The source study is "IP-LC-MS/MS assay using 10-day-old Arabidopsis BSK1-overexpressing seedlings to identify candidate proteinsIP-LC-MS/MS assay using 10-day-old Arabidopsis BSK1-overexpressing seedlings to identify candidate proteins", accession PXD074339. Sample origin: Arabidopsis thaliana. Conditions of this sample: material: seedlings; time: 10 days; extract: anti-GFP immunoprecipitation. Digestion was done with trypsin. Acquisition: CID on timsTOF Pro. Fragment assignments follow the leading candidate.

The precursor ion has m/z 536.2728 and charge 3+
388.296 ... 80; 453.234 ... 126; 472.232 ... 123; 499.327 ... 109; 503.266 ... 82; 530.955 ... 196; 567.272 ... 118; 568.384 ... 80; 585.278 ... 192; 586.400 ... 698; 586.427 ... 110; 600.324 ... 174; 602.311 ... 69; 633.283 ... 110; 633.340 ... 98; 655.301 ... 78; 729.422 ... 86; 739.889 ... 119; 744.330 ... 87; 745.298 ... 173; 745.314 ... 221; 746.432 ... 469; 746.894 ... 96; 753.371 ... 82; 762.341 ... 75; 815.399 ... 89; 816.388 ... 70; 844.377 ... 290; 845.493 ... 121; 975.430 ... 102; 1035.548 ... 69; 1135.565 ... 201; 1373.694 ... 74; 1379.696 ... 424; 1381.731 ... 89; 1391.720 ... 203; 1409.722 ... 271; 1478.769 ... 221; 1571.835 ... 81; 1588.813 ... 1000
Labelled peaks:
y3: 388.296
y8++: 503.266
y5-H2O: 568.384
b5-NH3: 585.278
y5: 586.400
b5: 602.311
y12++: 739.889
b6-H2O: 744.330
b6-NH3: 745.298
y6: 746.432
b6: 762.341
b7-NH3: 844.377
y7: 845.493
y11: 1379.696
y12: 1478.769
Hits:
1) QVDKMC(cam)VC(cam)PTLKK (secure, 99%)
Modified residues: carbamidomethylation on C6 and carbamidomethylation on C8; Precursor error: -4.7 ppm; Backbone bonds with an ion: 7 of 12; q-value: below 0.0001; From protein: 2S seed storage protein 5 (SESA5, Q9FH31); Protein positions: 108-120; Observed mass: 1605.797 Da